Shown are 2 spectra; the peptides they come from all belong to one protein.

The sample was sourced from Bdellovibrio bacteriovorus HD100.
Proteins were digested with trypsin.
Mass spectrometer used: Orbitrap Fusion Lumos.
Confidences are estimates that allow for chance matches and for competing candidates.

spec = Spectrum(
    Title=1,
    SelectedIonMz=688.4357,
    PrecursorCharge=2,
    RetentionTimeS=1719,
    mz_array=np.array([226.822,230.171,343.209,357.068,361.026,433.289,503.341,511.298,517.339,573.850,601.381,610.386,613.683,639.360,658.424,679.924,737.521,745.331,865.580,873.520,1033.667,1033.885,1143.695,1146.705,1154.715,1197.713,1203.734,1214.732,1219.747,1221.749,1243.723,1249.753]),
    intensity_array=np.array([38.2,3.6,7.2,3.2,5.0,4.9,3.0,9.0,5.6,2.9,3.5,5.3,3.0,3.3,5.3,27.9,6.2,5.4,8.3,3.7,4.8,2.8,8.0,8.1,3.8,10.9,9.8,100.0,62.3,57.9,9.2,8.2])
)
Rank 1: (tmtpro)-K(tmtpro)QPAPAR
Match confidence: 98%
Peaks accounted for: 343.209 y3, 511.298 y5, 517.339 b4^2+, 601.381 b6^2+, 639.360 y6, 679.924 precursor-NH3^2+, 737.521 b1, 865.580 b2, 1033.667 b4

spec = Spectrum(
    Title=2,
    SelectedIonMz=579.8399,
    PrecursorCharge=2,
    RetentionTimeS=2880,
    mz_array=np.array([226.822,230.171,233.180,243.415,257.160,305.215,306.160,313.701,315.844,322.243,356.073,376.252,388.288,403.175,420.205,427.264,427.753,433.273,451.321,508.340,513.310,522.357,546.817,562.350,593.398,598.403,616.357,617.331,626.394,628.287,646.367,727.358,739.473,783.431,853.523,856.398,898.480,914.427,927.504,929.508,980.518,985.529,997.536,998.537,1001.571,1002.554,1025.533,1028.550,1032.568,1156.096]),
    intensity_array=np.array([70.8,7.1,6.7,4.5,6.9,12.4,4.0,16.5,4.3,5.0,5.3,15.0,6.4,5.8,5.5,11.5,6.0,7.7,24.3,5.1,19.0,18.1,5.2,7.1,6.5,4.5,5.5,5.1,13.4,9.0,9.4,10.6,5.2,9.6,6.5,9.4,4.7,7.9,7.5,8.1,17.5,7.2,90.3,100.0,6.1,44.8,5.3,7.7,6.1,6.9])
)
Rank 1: (tmtpro)-AHLLNMR
Match confidence: 99%
Peaks accounted for: 305.215 tag ion, 306.160 y2, 376.252 b1, 403.175 y3-NH3, 420.205 y3, 427.264 b5^2+, 513.310 b2, 598.403 a3, 626.394 b3, 646.367 y5, 739.473 b4, 783.431 y6, 853.523 b5

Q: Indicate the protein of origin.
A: Tetratricopeptide repeat protein (Bd0831, Q6MPL8).

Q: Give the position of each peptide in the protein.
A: KQPAPAR (29-35), AHLLNMR (444-450).

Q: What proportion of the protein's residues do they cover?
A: Of the 529 residues in the protein, the peptides cover 14, or 3%.